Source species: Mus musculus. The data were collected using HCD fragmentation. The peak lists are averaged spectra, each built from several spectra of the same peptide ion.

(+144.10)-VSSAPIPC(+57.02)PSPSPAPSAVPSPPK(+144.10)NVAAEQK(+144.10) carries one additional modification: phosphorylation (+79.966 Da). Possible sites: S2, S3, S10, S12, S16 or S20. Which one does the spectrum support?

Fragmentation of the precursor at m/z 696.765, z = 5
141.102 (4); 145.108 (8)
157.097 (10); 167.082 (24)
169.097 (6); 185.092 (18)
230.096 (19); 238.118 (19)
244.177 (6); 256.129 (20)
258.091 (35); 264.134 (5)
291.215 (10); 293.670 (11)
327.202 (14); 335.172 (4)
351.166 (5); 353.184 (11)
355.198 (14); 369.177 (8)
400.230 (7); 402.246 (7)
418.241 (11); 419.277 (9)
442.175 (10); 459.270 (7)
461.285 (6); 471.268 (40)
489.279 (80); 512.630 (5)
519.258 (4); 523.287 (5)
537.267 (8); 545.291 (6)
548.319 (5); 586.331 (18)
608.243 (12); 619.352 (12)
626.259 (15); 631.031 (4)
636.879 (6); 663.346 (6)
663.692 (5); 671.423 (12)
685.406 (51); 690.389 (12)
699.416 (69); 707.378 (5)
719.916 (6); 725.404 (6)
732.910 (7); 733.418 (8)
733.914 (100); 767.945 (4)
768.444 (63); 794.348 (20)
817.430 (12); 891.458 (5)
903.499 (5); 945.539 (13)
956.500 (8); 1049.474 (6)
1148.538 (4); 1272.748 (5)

y(12)(3+) at 545.291 and y(12)(2+) at 817.430 can be explained by S20 but not by S16. Checked against y(12)(3+) at 545.291 and y(12)(2+) at 817.430: S20 fits, no fit for S12. Take y(12)(3+) at 545.291 and y(12)(2+) at 817.430: this evidence fits S20 and not S10. It sits on S20: (+144.10)-VSSAPIPC(+57.02)PSPSPAPSAVPS(+79.97)PPK(+144.10)NVAAEQK(+144.10).

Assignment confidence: confident
Peak assignments: b(4) at 489.279, b(6) at 699.416, y(12)-H3PO4(2+) at 768.444, y(10)(2+) at 685.406, b(4)-H2O at 471.268, internal PC(+57.02) at 258.091, internal PS-H2O at 167.082, internal SAP at 256.129, internal PC(+57.02)-CO at 230.096, internal SAP-H2O at 238.118, internal PS at 185.092, b(5) at 586.331, internal PC(+57.02)PSPS at 626.259, internal PSAV at 355.198, y(16)-H3PO4(2+) at 945.539, y(4) at 619.352, a(6) at 671.423, y(12)(2+) at 817.430, y(5) at 690.389, internal PSPA at 353.184, b(3) at 418.241, internal PS-CO at 157.097, internal PC(+57.02)PS at 442.175, y(1) at 291.215, y(2) at 419.277, internal PSPSPA at 537.267, intact tag at 145.108, internal PSPS at 369.177, b(8) at 956.500, y(2)-NH3 at 402.246, b(3)-H2O at 400.230, y(12)(3+) at 545.291, b(1) at 244.177, y(11)-H3PO4(2+) at 719.916, a(4) at 461.285, internal AP at 169.097, y(9)(2+) at 636.879, y(3) at 548.319, internal PAPSAV at 523.287, y(9) at 1272.748, y(7) at 903.499, internal AP-CO at 141.102